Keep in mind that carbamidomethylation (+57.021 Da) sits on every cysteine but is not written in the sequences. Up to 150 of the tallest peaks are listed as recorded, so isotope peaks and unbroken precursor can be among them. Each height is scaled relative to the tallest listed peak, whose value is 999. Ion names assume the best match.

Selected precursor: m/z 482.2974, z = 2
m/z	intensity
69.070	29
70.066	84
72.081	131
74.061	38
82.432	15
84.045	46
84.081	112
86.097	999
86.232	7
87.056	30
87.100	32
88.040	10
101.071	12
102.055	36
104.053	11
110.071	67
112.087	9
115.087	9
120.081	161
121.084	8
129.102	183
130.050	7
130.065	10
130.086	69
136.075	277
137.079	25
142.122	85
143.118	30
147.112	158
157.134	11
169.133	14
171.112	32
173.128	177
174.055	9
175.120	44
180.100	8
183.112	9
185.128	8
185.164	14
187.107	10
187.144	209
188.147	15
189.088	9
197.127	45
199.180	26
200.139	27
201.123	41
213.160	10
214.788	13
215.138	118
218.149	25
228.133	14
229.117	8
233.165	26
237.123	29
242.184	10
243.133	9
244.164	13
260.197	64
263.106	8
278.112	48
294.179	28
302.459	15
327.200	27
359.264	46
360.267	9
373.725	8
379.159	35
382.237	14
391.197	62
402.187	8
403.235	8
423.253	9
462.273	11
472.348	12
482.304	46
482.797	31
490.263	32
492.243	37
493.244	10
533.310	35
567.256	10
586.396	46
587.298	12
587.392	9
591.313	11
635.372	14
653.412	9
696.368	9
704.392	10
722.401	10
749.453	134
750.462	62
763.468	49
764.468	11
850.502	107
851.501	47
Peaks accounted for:
m/z 86.10: L/I immonium
m/z 136.08: Y immonium
m/z 187.14: a2
m/z 129.10: y1-H2O
m/z 147.11: y1
m/z 749.45: y6
m/z 72.08: V immonium
m/z 215.14: b2
m/z 84.08: K-NH3 immonium
m/z 850.50: y7
m/z 130.09: y1-NH3
m/z 260.20: y2
m/z 750.46: y6 13C
m/z 391.20: int. YNI
m/z 278.11: int. YN
m/z 851.50: y7 13C
m/z 359.26: y3
m/z 586.40: y5
m/z 197.13: b2-H2O
m/z 74.06: T immonium
m/z 492.24: b4
m/z 379.16: int. TYN
m/z 490.26: int. YNIV
m/z 87.10: L/I immonium 13C
m/z 87.06: N immonium
m/z 200.14: int. NI-CO
m/z 327.20: int. NIV
m/z 137.08: Y immonium 13C
m/z 188.15: a2 13C
m/z 185.16: int. IV-CO
m/z 228.13: int. NI
m/z 472.35: y4
m/z 493.24: b4 13C
m/z 242.18: y2-H2O
m/z 213.16: int. IV
m/z 704.39: b6
m/z 360.27: y3 13C
Suggested sequence: ITYNIVLK (prob. 99%)
Mods: none | Molecular formula: C46H78N10O12 | Mass error: +0.2 ppm | Bond coverage: 7 of 7 | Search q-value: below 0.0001 | From protein: peptidylprolyl isomerase (100679156, A0A7M7H695) | Protein's organism: Nasonia vitripennis | Stretches of unproven order: none

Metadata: Source species: Nasonia vitripennis. Protein cleavage by trypsin. For these measurements the instrument was Q Exactive HF.